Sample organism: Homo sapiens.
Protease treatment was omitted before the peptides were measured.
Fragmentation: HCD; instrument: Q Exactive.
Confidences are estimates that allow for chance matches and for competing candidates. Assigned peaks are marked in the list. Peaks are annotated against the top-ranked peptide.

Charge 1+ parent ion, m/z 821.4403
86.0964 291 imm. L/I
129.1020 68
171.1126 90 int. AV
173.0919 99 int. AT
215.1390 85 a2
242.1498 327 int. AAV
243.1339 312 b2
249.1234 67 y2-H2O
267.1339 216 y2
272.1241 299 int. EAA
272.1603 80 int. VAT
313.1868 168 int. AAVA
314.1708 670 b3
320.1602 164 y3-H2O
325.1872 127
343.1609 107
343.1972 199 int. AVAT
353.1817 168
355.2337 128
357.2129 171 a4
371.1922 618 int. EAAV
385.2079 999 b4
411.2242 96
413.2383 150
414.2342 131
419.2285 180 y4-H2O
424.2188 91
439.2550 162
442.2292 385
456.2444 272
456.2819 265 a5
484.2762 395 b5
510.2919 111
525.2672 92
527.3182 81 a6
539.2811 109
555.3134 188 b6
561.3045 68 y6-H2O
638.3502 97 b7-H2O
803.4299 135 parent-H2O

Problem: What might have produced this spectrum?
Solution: IEAAVATF (probable) or EIQALTF (unlikely)
More than one sequence is compatible with the scan.

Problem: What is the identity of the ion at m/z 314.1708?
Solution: The identity of the m/z 314.1708 peak is b3: the first 3 residues (IEA), charge 1+.